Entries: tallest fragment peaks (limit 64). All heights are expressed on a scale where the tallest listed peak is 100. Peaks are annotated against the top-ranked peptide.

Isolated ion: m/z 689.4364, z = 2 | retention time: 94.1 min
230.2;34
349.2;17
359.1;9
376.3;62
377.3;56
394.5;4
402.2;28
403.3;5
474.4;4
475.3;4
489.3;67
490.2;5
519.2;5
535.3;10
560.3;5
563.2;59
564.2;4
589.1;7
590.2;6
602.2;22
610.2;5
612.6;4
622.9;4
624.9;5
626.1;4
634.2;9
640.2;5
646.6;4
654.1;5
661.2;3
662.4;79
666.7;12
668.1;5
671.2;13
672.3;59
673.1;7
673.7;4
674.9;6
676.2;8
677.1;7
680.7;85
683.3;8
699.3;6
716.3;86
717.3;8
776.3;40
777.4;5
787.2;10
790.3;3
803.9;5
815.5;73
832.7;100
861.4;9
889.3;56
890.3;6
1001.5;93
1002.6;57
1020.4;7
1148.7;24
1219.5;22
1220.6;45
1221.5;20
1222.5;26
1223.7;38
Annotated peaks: 349.2 = a1 | 359.1 = y1-NH3 or y4++ | 376.3 = y1 | 489.3 = y2 | 490.2 = y2 M+1 | 535.3 = a2 | 563.2 = b2 | 564.2 = b2 M+1 | 602.2 = y3 | 634.2 = a3 | 662.4 = b3 | 680.7 = prec-H2O++ | 699.3 = y4-NH3 | 716.3 = y4 | 717.3 = y4 M+1 | 776.3 = b4 | 777.4 = b4 M+1 | 815.5 = y5 | 861.4 = a5 | 889.3 = b5 | 890.3 = b5 M+1 | 1001.5 = y6 | 1002.6 = y6 M+1
Interpretation: (+229.16)-FWVNILK(+229.16) - 99%
Error: -0.2 ppm; Matched intensity: 58%; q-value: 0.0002; Observed mass: 1376.858 Da

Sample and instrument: Organism(s): Mus musculus. Digested with trypsin. Spectra were acquired by CID fragmentation. The fragment scans are low resolution (about ±0.5 m/z).